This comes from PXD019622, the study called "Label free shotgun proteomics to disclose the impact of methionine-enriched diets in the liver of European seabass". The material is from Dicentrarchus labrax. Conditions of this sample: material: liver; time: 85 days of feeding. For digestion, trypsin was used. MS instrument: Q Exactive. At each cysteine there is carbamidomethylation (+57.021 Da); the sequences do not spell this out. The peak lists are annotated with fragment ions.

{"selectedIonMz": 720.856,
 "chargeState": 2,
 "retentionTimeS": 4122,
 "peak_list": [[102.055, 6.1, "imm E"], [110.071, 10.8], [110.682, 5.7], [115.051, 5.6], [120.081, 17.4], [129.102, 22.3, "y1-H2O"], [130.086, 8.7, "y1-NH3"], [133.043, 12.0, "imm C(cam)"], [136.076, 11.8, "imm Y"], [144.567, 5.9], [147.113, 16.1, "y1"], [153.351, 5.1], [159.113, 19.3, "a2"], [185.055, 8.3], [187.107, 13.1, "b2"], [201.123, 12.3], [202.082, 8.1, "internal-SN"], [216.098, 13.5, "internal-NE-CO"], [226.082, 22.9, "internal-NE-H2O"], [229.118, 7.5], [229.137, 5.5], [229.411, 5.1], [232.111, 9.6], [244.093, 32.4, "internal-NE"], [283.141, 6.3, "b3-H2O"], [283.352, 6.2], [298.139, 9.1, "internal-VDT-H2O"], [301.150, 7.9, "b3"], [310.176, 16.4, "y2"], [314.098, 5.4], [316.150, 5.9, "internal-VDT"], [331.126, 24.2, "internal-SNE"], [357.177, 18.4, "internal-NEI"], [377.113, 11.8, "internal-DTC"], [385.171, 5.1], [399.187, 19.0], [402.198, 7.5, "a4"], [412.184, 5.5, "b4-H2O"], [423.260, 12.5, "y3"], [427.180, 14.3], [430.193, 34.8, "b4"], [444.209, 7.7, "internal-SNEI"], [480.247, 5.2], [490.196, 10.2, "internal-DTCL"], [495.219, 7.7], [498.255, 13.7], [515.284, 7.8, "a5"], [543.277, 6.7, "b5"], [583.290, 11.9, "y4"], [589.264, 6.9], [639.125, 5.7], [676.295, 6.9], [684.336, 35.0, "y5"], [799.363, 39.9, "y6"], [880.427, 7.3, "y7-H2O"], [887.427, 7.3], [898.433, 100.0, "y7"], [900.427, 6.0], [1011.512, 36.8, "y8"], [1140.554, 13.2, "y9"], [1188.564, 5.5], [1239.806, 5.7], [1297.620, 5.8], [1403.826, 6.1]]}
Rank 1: VSNEIVDTCLYK
How sure: confident, 99%
Theoretical neutral mass: 1439.6966 Da
Matched intensity: 73%
Backbone bonds with an ion: 10 of 11
Taxon: Dicentrarchus labrax